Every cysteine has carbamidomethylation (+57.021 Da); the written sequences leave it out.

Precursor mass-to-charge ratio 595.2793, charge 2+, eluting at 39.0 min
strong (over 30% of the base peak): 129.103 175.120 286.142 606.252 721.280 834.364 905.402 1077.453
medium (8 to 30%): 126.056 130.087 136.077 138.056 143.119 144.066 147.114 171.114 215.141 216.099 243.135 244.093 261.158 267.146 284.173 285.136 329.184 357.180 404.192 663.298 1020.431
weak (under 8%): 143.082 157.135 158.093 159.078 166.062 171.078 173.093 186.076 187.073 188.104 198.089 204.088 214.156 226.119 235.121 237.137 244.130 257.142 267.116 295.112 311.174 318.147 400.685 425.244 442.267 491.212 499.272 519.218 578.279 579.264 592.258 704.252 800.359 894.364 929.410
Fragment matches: 129.10 = y1-H2O+, 130.09 = y1-NH3+, 147.11 = y1+, 215.14 = a2+, 243.14 = b2+, 244.13 = y2-NH3+, 261.16 = y2+, 400.69 = y7++, 491.21 = y4+, 592.26 = y5+, 663.30 = y6+, 800.36 = y7+, 929.41 = b8+
What it could be: {"LEFHATN(deam)DNK": "85%"}
Intensity explained: 15%
Backbone bonds with an ion: 7 of 9
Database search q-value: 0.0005
Stretches of unproven order: L1-E2, N7-D8

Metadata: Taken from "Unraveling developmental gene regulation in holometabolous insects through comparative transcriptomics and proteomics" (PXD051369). Organism: Bombyx mori. Sample conditions: material: whole animal; time: egg, freshly laid (white); stage: egg. Protein cleavage by trypsin. Instrument: Orbitrap Exploris 480, HCD.